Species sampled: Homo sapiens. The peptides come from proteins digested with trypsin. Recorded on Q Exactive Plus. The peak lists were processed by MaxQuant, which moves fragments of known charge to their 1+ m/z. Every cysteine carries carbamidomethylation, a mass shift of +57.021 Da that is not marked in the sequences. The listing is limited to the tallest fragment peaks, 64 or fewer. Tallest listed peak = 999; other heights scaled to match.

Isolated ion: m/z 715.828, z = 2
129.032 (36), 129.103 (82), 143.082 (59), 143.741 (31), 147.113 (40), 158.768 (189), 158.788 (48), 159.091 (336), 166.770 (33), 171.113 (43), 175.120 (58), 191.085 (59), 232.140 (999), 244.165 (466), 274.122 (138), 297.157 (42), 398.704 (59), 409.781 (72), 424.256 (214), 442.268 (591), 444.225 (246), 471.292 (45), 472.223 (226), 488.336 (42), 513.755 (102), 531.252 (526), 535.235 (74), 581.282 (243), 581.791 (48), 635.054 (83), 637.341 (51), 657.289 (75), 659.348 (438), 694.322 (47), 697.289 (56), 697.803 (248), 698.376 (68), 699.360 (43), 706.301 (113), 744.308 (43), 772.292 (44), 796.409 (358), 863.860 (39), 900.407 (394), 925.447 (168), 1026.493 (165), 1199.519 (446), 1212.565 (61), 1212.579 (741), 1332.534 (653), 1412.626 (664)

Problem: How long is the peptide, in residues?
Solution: The peptide has 12 residues.

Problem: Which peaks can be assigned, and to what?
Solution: 175.12 (y(1)) | 232.14 (y(2)) | 444.23 (y(4)) | 531.25 (y(5)) | 659.35 (y(6)) | 796.41 (y(7)) | 398.70 (y(7)^2+) | 925.45 (y(8)) | 1026.49 (y(9)) | 513.76 (y(9)^2+) | 1212.58 (y(10)) | 900.41 (b(7)) | 1199.52 (b(10)) | 191.09 (a(2)) | 159.09 (W immonium)

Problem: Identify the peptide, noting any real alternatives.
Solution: {"SMWTEHKSPDGR": 0.99}

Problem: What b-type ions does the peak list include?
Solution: b7 and b10.

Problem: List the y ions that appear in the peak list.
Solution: y1, y2, y4, y5, y6, y7, y8, y9 and y10.

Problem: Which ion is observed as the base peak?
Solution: Identity of m/z 232.140: y(2) - the last 2 residues (GR), charge 1+.

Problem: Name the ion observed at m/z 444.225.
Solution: m/z 444.225: y(4), the last 4 residues (PDGR), charge 1+.